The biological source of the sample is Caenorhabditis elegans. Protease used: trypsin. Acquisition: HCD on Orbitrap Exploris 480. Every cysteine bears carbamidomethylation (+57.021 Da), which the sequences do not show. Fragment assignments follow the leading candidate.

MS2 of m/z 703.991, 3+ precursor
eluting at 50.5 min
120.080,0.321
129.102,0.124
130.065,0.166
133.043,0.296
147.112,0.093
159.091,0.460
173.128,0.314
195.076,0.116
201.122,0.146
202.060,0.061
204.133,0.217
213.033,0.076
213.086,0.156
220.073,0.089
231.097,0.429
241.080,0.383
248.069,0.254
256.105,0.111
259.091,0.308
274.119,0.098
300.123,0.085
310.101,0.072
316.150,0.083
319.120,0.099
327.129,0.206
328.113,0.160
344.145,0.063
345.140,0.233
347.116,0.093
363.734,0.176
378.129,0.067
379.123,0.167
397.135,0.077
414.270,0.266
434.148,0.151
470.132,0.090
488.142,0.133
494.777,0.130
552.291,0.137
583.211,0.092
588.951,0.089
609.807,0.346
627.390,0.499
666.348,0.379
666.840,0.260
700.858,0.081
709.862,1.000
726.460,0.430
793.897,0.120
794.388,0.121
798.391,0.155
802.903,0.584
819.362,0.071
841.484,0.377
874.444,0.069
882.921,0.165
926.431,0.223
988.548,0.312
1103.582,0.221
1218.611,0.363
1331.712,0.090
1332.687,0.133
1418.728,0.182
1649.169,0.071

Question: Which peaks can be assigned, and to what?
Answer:
120.080 → imm(F)
129.102 → y1-H2O
133.043 → imm(C(cam))
147.112 → y1
159.091 → imm(W)
173.128 → internal-SL-CO
201.122 → internal-SL
204.133 → y2
220.073 → internal-SC-CO
231.097 → a2
241.080 → b2-H2O
248.069 → internal-SC
256.105 → internal-WS-H2O
259.091 → b2
274.119 → internal-WS
316.150 → internal-SLD
319.120 → internal-CW-CO
328.113 → b3-H2O
344.145 → internal-LDD
347.116 → internal-CW
363.734 → y7++
378.129 → internal-DDF
414.270 → y4
434.148 → internal-SCW
488.142 → b4-H2O
494.777 → y9++
552.291 → y10++
588.951 → y15+++
609.807 → y11++
627.390 → y6
666.348 → y12++
700.858 → y13-H2O++
709.862 → y13++
726.460 → y7
793.897 → y14-H2O++
794.388 → y14-NH3++
802.903 → y14++
841.484 → y8
882.921 → y15++
926.431 → y16++
988.548 → y9
1103.582 → y10
1218.611 → y11
1418.728 → y13

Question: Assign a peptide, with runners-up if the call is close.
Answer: EESCWSLDDFDVGRPLGK
How sure: firm, 99%